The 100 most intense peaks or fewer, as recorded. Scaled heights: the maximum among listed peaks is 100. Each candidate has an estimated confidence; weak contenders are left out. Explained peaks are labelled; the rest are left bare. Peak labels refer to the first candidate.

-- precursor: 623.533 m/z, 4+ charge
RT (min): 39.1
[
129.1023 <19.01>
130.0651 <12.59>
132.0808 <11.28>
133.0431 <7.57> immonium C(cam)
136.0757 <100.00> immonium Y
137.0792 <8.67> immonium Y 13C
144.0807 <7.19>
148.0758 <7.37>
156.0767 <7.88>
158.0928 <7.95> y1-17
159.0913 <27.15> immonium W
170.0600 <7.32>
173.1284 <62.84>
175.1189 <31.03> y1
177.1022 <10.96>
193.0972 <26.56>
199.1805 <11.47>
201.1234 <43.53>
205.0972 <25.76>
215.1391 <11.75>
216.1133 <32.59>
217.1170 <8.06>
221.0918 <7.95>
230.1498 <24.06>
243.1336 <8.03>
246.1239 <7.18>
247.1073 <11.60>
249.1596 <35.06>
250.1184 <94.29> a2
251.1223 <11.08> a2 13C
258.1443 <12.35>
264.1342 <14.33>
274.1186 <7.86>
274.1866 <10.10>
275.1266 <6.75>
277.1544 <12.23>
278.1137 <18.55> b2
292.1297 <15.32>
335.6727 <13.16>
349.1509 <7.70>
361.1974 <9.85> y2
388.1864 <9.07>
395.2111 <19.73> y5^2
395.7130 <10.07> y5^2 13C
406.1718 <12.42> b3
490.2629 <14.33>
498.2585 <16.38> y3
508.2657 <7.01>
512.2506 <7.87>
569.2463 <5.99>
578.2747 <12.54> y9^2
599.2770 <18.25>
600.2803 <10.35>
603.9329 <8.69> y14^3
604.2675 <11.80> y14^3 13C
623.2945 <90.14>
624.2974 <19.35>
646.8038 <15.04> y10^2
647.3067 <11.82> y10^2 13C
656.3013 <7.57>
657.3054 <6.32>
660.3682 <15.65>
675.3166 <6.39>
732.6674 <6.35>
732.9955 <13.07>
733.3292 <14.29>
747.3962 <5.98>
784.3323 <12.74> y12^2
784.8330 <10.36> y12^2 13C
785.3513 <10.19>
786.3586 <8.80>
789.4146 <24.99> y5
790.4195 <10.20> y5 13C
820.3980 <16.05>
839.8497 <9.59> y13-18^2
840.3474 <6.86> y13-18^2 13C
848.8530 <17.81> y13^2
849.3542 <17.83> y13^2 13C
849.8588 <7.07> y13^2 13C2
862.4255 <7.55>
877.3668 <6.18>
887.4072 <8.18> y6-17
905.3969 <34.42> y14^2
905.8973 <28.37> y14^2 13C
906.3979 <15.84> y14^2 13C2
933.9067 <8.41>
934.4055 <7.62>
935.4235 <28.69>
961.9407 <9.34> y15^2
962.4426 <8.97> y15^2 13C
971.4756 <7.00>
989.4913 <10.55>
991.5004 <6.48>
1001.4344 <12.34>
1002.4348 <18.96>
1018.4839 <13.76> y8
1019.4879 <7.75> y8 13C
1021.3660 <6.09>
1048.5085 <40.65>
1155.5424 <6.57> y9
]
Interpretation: [Carbamidomethyl]-GYQYILEC[Carbamidomethyl]DHHGGDYKHWR - 0.65
Neutral mass: 2490.103 Da

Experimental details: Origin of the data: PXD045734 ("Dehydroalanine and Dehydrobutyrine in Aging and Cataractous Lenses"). This sample is of Homo sapiens origin. Recorded for this sample: material: lens fiber cells; extract: urea-insoluble fraction; lens region: inner nucleus. The proteins were cleaved with trypsin. Fragmentation by HCD; spectra measured on Q Exactive.